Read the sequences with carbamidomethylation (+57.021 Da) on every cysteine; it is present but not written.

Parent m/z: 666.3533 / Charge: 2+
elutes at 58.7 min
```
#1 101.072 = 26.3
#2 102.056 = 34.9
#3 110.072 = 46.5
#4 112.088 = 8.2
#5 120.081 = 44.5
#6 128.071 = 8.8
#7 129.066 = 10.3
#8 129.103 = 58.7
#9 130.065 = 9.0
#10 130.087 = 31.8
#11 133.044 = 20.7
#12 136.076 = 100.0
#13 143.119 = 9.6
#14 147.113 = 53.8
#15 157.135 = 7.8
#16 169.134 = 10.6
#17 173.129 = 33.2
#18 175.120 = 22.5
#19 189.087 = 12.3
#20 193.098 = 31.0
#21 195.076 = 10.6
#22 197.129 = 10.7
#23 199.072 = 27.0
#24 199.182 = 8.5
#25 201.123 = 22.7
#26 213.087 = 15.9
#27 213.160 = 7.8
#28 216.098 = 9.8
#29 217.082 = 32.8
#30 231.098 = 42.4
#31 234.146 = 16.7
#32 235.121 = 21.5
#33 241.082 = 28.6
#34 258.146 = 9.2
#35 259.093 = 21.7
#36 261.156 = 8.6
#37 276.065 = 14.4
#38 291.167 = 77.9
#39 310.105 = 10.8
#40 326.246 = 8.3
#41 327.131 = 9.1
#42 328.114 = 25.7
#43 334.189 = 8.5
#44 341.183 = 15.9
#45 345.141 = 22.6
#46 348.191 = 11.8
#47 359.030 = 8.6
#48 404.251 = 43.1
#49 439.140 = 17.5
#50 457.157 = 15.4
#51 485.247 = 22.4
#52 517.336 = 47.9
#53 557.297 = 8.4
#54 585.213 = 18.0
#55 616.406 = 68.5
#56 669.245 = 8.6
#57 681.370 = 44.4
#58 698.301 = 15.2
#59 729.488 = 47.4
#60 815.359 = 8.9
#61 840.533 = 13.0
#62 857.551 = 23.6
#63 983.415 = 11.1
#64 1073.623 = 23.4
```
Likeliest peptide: EESEQIVLIGSK
ID confidence: confident
Other contenders: n/a
Chemical formula: C57H98N14O22
Taxon: Homo sapiens
Observed mass: 1330.692 Da
Residues whose order the peaks leave open: S3-E4
What each peak is: {"101.072": "imm(Q)", "102.056": "a1", "129.103": "y1-H2O", "130.087": "y1-NH3", "147.113": "y1", "189.087": "internal ES-CO", "199.072": "internal ES-H2O", "213.160": "internal IV", "217.082": "internal ES", "231.098": "a2", "234.146": "y2", "241.082": "b2-H2O", "258.146": "internal IGS", "259.093": "b2", "291.167": "y3", "326.246": "internal IVL", "327.131": "internal SEQ-H2O", "328.114": "b3-H2O", "345.141": "internal SEQ", "404.251": "y4", "457.157": "b4-H2O", "517.336": "y5", "585.213": "b5-H2O", "616.406": "y6", "698.301": "b6-H2O", "729.488": "y7", "857.551": "y8", "1073.623": "y10"}

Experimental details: The sample originates from Homo sapiens. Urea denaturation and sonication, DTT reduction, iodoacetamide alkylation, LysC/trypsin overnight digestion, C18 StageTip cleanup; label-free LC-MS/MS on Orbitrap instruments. Experimental condition: time: 7 h; method: label-free. The proteins had been digested by trypsin. Precursors were fragmented using HCD.